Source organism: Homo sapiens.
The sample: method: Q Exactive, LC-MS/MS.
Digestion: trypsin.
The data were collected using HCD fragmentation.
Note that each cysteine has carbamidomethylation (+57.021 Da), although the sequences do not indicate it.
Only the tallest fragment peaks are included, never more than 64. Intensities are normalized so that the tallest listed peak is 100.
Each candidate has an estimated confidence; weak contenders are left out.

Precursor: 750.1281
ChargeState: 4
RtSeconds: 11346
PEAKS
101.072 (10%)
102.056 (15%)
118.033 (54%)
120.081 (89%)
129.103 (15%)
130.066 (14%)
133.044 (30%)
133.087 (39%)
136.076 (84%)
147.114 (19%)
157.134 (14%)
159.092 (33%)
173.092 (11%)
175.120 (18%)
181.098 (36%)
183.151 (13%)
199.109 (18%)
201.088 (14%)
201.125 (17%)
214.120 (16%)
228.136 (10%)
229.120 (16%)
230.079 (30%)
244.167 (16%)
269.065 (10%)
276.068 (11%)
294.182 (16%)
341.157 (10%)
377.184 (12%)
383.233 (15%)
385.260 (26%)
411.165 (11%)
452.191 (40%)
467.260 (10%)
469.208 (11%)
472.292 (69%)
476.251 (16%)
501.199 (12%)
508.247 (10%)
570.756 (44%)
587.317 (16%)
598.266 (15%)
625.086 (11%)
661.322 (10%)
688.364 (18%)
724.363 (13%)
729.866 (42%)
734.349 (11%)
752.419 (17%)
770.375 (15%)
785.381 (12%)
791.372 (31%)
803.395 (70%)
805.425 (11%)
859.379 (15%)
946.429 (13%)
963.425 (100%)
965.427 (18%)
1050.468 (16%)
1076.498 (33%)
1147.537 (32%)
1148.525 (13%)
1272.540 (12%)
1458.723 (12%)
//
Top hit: ADHQPLTEASYVNLPTIALCN(+0.98)TDSPLR, probability 90%
Modifications: deamidation on N21; Chemical formula: C129H205N35O45S; Monoisotopic mass: 2996.4550 Da; Cleavages seen: 12 of 26; Order not shown by the fragments: A1-Q4, P5-S10, Y11-L14, P15-I17, P25-L26
Fragment ions:
- 963.425: y8
- 136.076: immonium Y
- 803.395: y7
- 472.292: y4
- 729.866: y13++
- 452.191: b4
- 181.098: internal PT-H2O
- 1076.498: y9
- 1147.537: y10
- 133.044: immonium C(cam)
- 385.260: y3
- 688.364: y6
- 199.109: internal PT
- 175.120: y1
- 1050.468: b10
- 587.317: y5
- 214.120: internal VN
- 770.375: b14++
- 383.233: internal PTIA
- 598.266: b11-H2O++
- 102.056: immonium E
- 201.088: internal EA
- 946.429: b9-NH3
- 785.381: y7-H2O
- 1458.723: y13
- 377.184: internal YVN
- 173.092: internal EA-CO
- 276.068: internal CN(+0.98)
- 228.136: y4-NH3++
- 101.072: immonium Q